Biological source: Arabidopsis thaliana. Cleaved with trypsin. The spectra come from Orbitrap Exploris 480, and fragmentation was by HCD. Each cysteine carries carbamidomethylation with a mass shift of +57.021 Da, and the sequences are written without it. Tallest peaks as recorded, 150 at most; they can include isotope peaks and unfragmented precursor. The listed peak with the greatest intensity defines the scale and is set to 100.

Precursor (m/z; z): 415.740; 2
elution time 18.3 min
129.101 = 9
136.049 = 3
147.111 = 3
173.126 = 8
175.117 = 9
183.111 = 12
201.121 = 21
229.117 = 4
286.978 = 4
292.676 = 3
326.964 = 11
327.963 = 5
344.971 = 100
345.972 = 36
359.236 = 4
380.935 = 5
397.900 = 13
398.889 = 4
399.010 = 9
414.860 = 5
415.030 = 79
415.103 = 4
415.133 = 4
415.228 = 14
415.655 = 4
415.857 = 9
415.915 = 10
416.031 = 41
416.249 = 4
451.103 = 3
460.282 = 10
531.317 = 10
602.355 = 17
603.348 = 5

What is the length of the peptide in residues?
8 residues long.

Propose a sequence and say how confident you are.
EVAATLAR (prob. 0.98)

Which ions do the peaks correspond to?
[(201.121, "a2"), (602.355, "y6"), (531.317, "y5"), (460.282, "y4"), (175.117, "y1"), (359.236, "y3"), (229.117, "b2"), (292.676, "y6-H2O++")]

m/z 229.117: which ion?
That's b2 at m/z 229.117, in other words the first 2 residues (EV), charge 1+.

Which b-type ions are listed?
b2.

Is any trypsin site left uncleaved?
No missed sites.

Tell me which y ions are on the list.
y1, y3, y4, y5 and y6.